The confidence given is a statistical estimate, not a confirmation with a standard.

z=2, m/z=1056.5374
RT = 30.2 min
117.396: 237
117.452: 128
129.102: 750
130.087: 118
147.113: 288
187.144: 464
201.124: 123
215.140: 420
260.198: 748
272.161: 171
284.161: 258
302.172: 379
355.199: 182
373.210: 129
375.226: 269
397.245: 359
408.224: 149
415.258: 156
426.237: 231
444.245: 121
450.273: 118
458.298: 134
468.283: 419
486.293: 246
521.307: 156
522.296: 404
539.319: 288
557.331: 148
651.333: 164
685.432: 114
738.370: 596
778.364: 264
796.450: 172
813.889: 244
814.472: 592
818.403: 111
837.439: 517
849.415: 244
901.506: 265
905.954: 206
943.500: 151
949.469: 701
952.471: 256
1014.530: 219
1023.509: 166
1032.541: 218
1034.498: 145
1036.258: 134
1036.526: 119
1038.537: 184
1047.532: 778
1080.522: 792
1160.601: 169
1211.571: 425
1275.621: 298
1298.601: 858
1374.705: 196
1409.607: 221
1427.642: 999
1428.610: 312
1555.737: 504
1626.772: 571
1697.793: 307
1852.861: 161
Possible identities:
- TISLAAKESMGADVSEFDLK - almost certain
Modified residues: none
Chemical formula: C91H150N22O33S
Monoisotopic mass: 2111.0456 Da
Explained intensity: 86%
Cleavages seen: 18 of 19
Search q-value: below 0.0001
Protein: RNA 2'-O-methyl modification protein (NOP5/NOP56) (MMP0596, Q6LZM8)
Residues the ladder does not order: T1-I2
Assignments:
129.102,y1-H2O
130.087,y1-NH3
147.113,y1
187.144,a2
201.124,int(IS)
215.140,b2
260.198,y2
272.161,int(SLA)
284.161,b3-H2O
302.172,b3
375.226,y3
397.245,b4-H2O
415.258,b4
458.298,a5
468.283,b5-H2O
486.293,b5
522.296,y4
539.319,b6-H2O
557.331,b6
651.333,y5
685.432,b7
738.370,y6
778.364,y14++
796.450,b8-H2O
813.889,y15++
814.472,b8
837.439,y7
849.415,y16++
901.506,b9
905.954,y17++
949.469,y18++
952.471,y8
1014.530,b10-H2O
1023.509,y9
1032.541,b10
1047.532,precursor-H2O++
1080.522,y10
1160.601,b12
1211.571,y11
1275.621,b13
1298.601,y12
1374.705,b14
1427.642,y13
1555.737,y14
1626.772,y15
1697.793,y16
1852.861,b18

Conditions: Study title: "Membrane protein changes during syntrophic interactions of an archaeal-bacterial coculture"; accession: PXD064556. The study's record names Nitratidesulfovibrio vulgaris str. Hildenborough and Methanococcus maripaludis S2. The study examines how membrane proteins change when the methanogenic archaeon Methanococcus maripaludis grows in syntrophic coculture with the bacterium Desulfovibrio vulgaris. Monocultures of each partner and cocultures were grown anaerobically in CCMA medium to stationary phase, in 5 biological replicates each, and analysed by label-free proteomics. Sample conditions: treatment: monoculture; material: whole cells; medium: CCMA medium, anaerobic, 37 °C; time: stationary phase. Digestion: trypsin. Precursors were fragmented using HCD; instrument: Orbitrap Exploris 480.